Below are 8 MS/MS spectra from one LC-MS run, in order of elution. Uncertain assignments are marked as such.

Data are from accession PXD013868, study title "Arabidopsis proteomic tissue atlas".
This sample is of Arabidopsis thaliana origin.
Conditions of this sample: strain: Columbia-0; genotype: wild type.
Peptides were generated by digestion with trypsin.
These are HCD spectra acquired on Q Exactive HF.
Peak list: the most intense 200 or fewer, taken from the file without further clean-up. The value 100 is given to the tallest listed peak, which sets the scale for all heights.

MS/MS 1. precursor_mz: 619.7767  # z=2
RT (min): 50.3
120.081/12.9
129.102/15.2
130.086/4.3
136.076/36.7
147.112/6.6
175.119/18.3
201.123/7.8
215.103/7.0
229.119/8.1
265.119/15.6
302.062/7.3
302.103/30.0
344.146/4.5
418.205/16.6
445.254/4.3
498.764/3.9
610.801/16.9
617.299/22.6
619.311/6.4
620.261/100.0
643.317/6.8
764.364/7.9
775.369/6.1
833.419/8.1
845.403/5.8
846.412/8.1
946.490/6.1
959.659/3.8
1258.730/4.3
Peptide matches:
1. VDEMFGAGEQR: 90%
Formula: C51H79N15O19S
Monoisotopic mass: 1237.5397 Da
Matched intensity: 18%
Ions assigned: 120.081 imm F, 175.119 y1, 215.103 b2, 344.146 b3, 617.299 y6, 764.364 y7

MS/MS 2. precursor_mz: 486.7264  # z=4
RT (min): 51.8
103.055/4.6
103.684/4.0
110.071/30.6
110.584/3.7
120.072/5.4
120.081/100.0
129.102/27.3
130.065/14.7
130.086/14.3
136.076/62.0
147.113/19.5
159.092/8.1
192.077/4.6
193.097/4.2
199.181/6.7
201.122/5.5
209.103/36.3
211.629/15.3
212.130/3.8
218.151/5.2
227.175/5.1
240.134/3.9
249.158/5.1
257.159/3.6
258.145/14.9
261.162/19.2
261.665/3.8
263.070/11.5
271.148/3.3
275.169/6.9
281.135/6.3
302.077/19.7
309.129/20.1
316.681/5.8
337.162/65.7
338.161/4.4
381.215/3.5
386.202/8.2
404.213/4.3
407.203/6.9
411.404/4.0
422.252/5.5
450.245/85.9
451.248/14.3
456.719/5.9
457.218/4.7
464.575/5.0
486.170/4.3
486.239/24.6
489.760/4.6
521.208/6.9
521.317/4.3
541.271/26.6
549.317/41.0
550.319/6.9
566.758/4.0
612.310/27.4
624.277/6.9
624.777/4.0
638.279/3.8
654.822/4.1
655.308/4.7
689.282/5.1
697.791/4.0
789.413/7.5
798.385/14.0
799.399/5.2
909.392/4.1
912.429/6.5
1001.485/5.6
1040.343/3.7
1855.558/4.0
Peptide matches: unassigned

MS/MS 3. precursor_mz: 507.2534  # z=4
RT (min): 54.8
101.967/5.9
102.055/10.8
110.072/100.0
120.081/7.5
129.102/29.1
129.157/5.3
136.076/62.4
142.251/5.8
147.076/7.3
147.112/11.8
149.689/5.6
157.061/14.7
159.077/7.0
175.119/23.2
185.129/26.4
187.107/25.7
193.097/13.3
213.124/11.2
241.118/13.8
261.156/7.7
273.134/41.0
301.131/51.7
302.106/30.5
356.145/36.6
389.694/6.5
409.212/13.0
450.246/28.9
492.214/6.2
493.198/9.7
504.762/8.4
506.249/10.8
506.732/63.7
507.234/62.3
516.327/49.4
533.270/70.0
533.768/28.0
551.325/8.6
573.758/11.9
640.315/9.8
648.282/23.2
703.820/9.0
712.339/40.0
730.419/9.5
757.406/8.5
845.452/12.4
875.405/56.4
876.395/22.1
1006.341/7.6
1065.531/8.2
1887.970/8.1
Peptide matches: no peptide assigned

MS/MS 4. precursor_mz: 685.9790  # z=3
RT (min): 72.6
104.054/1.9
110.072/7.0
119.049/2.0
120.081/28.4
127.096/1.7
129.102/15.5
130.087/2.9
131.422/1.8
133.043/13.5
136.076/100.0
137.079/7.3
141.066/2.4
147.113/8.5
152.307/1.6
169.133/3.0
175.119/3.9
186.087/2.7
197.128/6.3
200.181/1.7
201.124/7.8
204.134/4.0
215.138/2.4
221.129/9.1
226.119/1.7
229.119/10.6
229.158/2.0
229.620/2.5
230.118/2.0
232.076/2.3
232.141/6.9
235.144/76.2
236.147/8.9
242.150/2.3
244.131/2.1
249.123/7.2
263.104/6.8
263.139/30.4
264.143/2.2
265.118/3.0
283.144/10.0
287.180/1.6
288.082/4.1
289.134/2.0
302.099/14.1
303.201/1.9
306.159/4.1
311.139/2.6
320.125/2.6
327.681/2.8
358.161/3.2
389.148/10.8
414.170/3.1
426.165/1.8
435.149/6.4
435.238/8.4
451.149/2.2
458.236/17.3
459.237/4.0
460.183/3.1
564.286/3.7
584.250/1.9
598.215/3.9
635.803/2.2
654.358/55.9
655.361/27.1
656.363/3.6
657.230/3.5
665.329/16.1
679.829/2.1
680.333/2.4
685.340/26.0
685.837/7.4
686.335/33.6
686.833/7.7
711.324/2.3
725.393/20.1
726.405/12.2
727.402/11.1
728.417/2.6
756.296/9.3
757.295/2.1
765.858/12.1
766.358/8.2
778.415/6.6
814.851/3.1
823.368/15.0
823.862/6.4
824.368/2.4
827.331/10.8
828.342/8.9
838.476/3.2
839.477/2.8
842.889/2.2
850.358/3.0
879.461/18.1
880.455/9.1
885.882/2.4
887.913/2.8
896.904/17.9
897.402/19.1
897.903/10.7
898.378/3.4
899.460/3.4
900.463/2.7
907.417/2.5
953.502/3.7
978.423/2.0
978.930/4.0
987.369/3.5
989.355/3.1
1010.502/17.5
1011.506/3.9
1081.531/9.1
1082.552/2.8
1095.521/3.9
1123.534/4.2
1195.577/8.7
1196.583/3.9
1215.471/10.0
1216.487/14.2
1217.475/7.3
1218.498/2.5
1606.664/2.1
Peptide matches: unknown

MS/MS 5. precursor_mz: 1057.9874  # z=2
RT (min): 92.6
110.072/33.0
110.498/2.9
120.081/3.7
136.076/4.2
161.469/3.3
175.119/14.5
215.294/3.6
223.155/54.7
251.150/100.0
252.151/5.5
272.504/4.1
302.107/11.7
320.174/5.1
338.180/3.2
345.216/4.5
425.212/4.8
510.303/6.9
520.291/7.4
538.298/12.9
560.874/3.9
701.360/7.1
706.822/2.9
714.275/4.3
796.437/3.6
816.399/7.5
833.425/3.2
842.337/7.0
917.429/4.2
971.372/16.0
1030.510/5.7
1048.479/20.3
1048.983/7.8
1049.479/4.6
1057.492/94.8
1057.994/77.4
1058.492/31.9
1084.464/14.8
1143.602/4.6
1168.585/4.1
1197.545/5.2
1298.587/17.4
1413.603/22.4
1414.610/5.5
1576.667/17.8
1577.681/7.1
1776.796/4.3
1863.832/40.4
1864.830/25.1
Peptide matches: unknown

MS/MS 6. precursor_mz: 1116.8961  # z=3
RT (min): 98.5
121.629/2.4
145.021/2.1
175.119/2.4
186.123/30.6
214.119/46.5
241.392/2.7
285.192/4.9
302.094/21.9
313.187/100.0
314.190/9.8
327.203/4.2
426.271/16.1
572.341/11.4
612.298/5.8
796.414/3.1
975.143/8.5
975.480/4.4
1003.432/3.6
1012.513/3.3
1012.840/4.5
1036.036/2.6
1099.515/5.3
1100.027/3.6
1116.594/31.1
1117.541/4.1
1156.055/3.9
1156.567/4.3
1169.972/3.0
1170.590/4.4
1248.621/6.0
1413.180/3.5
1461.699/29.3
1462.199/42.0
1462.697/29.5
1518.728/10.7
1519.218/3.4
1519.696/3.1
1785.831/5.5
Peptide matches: unidentified

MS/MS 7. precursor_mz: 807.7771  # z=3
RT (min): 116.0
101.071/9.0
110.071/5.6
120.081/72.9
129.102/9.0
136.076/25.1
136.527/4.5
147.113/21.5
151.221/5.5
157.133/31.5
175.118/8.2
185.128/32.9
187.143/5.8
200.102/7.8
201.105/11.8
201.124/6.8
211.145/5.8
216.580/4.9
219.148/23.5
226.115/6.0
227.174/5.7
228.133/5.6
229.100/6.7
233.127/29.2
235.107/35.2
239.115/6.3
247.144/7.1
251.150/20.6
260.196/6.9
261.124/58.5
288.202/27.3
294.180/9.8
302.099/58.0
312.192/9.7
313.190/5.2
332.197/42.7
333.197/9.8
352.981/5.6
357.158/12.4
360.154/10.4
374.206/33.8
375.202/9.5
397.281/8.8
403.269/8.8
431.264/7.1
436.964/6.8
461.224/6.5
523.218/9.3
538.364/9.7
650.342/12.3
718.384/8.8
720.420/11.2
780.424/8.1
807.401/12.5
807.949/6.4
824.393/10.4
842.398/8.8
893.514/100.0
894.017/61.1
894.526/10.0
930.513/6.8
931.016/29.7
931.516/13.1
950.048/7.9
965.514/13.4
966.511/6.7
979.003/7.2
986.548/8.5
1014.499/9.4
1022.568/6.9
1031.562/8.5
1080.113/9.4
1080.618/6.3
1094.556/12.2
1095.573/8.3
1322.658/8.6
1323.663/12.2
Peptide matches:
1. DFPYLPVLEHLRVEENPLLK: 85%
Formula: C114H177N27O31
Monoisotopic mass: 2420.3104 Da
Matched intensity: 36%
Ions assigned: 110.071 imm H, 120.081 imm F, 129.102 y1-H2O, 136.076 imm Y, 147.113 y1, 187.143 y3++, 235.107 a2, 260.196 y2, 360.154 b3, 374.206 int. PYL, 523.218 b4, 893.514 y15++, 894.017 y15++ 13C, 894.526 y15++ 13C2, 950.048 y16++, 1080.113 y18++, 1080.618 y18++ 13C
Apparently also in the isolation window: ALFVQPTLLLLDEPTNHLDLR (3+, m/z 806.79): 175.118 y1, 185.128 b2, 288.202 y2, 332.197 b3, 431.264 b4, 965.514 y8, 1094.556 y9

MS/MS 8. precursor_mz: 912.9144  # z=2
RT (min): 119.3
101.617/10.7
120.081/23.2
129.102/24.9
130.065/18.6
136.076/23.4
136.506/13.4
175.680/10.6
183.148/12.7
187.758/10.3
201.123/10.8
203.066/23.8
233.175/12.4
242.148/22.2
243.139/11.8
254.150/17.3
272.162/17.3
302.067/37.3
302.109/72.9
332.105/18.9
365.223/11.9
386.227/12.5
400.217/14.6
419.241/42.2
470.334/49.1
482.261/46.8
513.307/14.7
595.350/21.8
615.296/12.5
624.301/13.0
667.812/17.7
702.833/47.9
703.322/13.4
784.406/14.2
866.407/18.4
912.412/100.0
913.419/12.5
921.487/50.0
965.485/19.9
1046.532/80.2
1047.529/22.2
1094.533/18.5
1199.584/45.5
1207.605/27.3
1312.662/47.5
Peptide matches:
1. GEMDNAIEVLEMMTNK: 80%
Ions assigned: 129.102 y1-H2O, 866.407 y7, 965.485 y8, 1094.533 y9, 1207.605 y10